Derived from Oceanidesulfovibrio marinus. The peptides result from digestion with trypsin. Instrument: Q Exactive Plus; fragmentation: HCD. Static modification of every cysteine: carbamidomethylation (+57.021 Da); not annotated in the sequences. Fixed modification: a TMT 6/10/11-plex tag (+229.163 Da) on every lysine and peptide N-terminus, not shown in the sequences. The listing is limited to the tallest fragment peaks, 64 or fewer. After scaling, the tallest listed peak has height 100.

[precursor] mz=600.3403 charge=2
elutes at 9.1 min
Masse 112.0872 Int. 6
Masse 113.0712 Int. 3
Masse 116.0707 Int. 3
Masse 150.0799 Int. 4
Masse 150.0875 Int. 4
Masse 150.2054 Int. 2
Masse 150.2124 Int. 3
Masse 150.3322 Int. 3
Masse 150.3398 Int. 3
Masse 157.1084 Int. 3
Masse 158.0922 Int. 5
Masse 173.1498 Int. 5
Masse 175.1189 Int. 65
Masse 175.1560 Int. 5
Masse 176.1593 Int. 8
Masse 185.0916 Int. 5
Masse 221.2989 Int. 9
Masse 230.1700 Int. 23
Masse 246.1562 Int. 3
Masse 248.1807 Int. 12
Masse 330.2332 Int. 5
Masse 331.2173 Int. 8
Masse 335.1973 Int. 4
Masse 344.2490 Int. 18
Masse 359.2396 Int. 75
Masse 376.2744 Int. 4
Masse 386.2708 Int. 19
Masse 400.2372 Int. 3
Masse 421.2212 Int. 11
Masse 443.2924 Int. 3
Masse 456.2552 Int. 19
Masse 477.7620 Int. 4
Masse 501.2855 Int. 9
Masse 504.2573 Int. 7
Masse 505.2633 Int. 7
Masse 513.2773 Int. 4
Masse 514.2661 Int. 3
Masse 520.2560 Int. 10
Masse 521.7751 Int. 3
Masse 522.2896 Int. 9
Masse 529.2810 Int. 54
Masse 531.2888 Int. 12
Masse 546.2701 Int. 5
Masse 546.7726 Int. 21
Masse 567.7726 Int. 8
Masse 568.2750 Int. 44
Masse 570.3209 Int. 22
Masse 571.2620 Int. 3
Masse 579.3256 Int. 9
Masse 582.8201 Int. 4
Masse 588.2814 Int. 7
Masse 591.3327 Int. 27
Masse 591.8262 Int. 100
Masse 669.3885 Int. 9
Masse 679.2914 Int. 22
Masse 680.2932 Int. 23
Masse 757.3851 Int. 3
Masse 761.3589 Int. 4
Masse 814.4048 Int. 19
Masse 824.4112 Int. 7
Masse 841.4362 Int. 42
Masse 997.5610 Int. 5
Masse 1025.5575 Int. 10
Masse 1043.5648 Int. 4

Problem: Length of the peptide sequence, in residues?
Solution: The peptide has 9 residues.

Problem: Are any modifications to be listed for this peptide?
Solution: No.

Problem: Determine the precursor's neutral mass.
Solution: Using (m/z − 1.00728) × 2, the mass is 1198.666 Da.

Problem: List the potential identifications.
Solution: RGPEGDLAR
Est. probability: 99%

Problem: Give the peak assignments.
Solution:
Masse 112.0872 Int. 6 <imm R-17>
Masse 113.0712 Int. 3 <?>
Masse 116.0707 Int. 3 <?>
Masse 150.0799 Int. 4 <?>
Masse 150.0875 Int. 4 <?>
Masse 150.2054 Int. 2 <?>
Masse 150.2124 Int. 3 <?>
Masse 150.3322 Int. 3 <?>
Masse 150.3398 Int. 3 <?>
Masse 157.1084 Int. 3 <y(1)-18>
Masse 158.0922 Int. 5 <y(1)-17>
Masse 173.1498 Int. 5 <?>
Masse 175.1189 Int. 65 <y(1)>
Masse 175.1560 Int. 5 <?>
Masse 176.1593 Int. 8 <?>
Masse 185.0916 Int. 5 <?>
Masse 221.2989 Int. 9 <?>
Masse 230.1700 Int. 23 <whole tag>
Masse 246.1562 Int. 3 <y(2)>
Masse 248.1807 Int. 12 <?>
Masse 330.2332 Int. 5 <?>
Masse 331.2173 Int. 8 <?>
Masse 335.1973 Int. 4 <b(4)^2>
Masse 344.2490 Int. 18 <?>
Masse 359.2396 Int. 75 <y(3)>
Masse 376.2744 Int. 4 <?>
Masse 386.2708 Int. 19 <b(1)>
Masse 400.2372 Int. 3 <?>
Masse 421.2212 Int. 11 <b(6)^2>
Masse 443.2924 Int. 3 <b(2)>
Masse 456.2552 Int. 19 <y(4)-18>
Masse 477.7620 Int. 4 <b(7)^2>
Masse 501.2855 Int. 9 <?>
Masse 504.2573 Int. 7 <?>
Masse 505.2633 Int. 7 <?>
Masse 513.2773 Int. 4 <b(8)^2>
Masse 514.2661 Int. 3 <y(5)-17>
Masse 520.2560 Int. 10 <?>
Masse 521.7751 Int. 3 <?>
Masse 522.2896 Int. 9 <?>
Masse 529.2810 Int. 54 <?>
Masse 531.2888 Int. 12 <y(5)>
Masse 546.2701 Int. 5 <?>
Masse 546.7726 Int. 21 <?>
Masse 567.7726 Int. 8 <?>
Masse 568.2750 Int. 44 <?>
Masse 570.3209 Int. 22 <?>
Masse 571.2620 Int. 3 <?>
Masse 579.3256 Int. 9 <?>
Masse 582.8201 Int. 4 <?>
Masse 588.2814 Int. 7 <?>
Masse 591.3327 Int. 27 <precursor-18^2>
Masse 591.8262 Int. 100 <precursor-17^2>
Masse 669.3885 Int. 9 <b(4)>
Masse 679.2914 Int. 22 <?>
Masse 680.2932 Int. 23 <?>
Masse 757.3851 Int. 3 <y(7)>
Masse 761.3589 Int. 4 <?>
Masse 814.4048 Int. 19 <y(8)>
Masse 824.4112 Int. 7 <b(6)-17>
Masse 841.4362 Int. 42 <b(6)>
Masse 997.5610 Int. 5 <a(8)>
Masse 1025.5575 Int. 10 <b(8)>
Masse 1043.5648 Int. 4 <?>

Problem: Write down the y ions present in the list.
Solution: y1, y2, y3, y5, y7 and y8.

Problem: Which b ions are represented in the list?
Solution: b1, b2, b4, b6, b7 and b8.

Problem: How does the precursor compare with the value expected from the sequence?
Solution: We calculate m/z 600.3383, so the error is +3.3 ppm.

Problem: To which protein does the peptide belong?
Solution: UDP-N-acetylglucosamine--N-acetylmuramyl-(pentapeptide) pyrophosphoryl-undecaprenol N-acetylglucosamine transferase (murG, A0ABX6NKR0), residues 41 to 49.